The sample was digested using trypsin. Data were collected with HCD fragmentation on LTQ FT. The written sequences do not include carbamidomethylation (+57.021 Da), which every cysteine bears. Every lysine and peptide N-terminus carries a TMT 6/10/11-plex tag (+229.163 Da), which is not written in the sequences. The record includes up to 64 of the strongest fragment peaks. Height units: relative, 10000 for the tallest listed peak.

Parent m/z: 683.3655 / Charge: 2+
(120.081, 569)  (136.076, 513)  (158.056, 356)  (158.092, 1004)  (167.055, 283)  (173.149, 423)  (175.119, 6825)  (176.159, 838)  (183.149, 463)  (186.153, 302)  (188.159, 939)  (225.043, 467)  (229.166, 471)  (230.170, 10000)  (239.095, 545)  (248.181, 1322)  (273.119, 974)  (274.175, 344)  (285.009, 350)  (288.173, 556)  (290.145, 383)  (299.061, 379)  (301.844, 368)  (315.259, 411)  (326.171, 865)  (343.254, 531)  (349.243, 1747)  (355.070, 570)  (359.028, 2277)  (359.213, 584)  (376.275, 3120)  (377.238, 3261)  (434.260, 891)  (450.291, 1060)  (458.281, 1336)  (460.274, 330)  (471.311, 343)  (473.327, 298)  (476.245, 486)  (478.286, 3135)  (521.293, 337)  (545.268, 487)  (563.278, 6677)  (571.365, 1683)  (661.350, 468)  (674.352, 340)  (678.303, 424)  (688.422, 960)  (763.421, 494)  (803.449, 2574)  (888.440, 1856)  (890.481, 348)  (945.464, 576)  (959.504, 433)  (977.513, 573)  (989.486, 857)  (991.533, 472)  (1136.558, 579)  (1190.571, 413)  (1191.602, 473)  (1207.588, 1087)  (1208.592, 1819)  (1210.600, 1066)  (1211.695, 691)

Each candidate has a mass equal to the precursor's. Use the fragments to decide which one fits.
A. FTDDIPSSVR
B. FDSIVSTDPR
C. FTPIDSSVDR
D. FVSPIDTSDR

Select C (FTPIDSSVDR). Looking at matched b and y ions, we get 6 for A, 5 for B, 14 for C and 5 for D.

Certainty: confident
Identified fragments: F immonium (120.081); y1-NH3 (158.092); y1 (175.119); tag ion (230.170); y2-NH3 (273.119); y2 (290.145); int. PID (326.171); a1 (349.243); b1 (377.238); a2 (450.291); b2-H2O (460.274); y4 (476.245); b2 (478.286); y5-H2O (545.268); y5 (563.278); precursor-H2O^2 (674.352); y6 (678.303); b4 (688.422); b5 (803.449); y8 (888.440); b6 (890.481); b7-H2O (959.504); b7 (977.513); y9 (989.486); b9 (1191.602)